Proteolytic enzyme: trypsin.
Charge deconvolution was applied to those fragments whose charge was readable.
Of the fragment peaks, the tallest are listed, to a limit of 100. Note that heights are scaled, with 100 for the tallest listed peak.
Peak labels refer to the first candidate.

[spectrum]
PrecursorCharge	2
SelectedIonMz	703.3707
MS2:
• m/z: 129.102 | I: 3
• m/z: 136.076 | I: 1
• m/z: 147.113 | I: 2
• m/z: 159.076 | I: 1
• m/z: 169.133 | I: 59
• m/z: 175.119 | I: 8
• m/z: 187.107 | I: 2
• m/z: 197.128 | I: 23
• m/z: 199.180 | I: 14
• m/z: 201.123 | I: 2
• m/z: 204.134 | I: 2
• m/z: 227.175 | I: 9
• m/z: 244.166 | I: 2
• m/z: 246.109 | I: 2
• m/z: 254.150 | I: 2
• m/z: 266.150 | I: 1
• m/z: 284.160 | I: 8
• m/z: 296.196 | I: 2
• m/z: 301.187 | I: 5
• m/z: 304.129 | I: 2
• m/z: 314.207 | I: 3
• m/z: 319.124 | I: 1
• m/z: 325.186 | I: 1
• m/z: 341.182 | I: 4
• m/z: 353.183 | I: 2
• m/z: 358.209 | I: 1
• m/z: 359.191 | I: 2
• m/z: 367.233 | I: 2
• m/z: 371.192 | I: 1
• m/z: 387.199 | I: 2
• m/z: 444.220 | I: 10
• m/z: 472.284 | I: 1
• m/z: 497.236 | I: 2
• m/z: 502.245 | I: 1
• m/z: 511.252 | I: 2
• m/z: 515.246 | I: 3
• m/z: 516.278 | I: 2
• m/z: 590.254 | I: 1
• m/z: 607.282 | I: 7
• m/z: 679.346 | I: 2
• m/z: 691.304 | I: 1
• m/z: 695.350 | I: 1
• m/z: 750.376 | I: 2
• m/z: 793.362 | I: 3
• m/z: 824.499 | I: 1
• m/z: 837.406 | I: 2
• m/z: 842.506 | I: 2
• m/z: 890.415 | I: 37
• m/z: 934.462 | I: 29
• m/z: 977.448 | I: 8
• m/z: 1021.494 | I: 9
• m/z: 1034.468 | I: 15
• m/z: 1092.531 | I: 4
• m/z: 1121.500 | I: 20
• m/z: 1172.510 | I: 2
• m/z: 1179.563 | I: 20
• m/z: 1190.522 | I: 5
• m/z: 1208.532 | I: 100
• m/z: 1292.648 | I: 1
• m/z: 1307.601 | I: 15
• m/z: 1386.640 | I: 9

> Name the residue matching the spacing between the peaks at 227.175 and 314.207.
The match is serine (S): gap 87.032, residue mass 87.032.

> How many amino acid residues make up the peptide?
The peptide is 14 residues long.

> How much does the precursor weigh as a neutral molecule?
1404.727 Da, found by subtracting 1.00728 from the m/z and multiplying the difference by 2.

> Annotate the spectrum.
y1+: 147.11
y2+: 244.17
y3+: 358.21
y5+: 516.28
y6+: 679.35
y7+: 750.38
y8+: 837.41
y9+: 934.46
y10+: 1021.49
y10++: 511.25
y11+: 1092.53
y12+: 1179.56
y13+: 1292.65
b2+: 227.18
b3+: 314.21
y1-H2O+: 129.10
y3-NH3+: 341.18
y10-H2O++: 502.25
b3-H2O+: 296.20
b4-H2O+: 367.23
a2+: 199.18
SAS internal: 246.11
LSAS internal: 359.19
Imm-Y: 136.08

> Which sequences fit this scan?
ILSASPSAYSANPK - 99%

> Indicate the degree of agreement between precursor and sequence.
We calculate m/z 703.3697, so the error is +1.4 ppm.

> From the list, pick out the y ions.
y1, y2, y3, y5, y6, y7, y8, y9, y10, y11, y12 and y13.

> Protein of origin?
Dolichyl-diphosphooligosaccharide--protein glycosyltransferase 48 kDa subunit (LOC104248945, A0A1U7YNN8, Nicotiana sylvestris), residues 202 to 215 (shared; other genes: 2).